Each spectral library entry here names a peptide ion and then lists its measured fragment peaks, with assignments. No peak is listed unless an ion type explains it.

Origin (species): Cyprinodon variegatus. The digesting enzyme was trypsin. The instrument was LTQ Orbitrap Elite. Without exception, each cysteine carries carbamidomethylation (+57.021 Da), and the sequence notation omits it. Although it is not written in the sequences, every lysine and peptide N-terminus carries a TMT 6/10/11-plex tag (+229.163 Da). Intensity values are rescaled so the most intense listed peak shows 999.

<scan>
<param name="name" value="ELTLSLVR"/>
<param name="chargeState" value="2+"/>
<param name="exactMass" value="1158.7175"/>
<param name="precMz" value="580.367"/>
<data>
<p mass_to_charge="158.092" i="177" ann="y_1-NH3"/>
<p mass_to_charge="175.119" i="731" ann="y_1"/>
<p mass_to_charge="230.170" i="552" ann="tag ion"/>
<p mass_to_charge="257.160" i="199" ann="y_2-NH3"/>
<p mass_to_charge="274.188" i="76" ann="y_2"/>
<p mass_to_charge="331.219" i="175" ann="a_1"/>
<p mass_to_charge="359.213" i="398" ann="b_1"/>
<p mass_to_charge="472.298" i="190" ann="b_2"/>
<p mass_to_charge="474.304" i="147" ann="y_4"/>
<p mass_to_charge="555.337" i="121" ann="b_3-H2O"/>
<p mass_to_charge="573.344" i="460" ann="b_3"/>
<p mass_to_charge="686.426" i="517" ann="b_4"/>
<p mass_to_charge="688.437" i="155" ann="y_6"/>
<p mass_to_charge="745.466" i="115" ann="a_5"/>
<p mass_to_charge="755.449" i="244" ann="b_5-H2O"/>
<p mass_to_charge="773.460" i="747" ann="b_5"/>
<p mass_to_charge="801.520" i="294" ann="y_7"/>
<p mass_to_charge="886.545" i="82" ann="b_6"/>
<p mass_to_charge="1159.724" i="999" ann="precursor"/>
</data>
</scan>
Conf.: near certain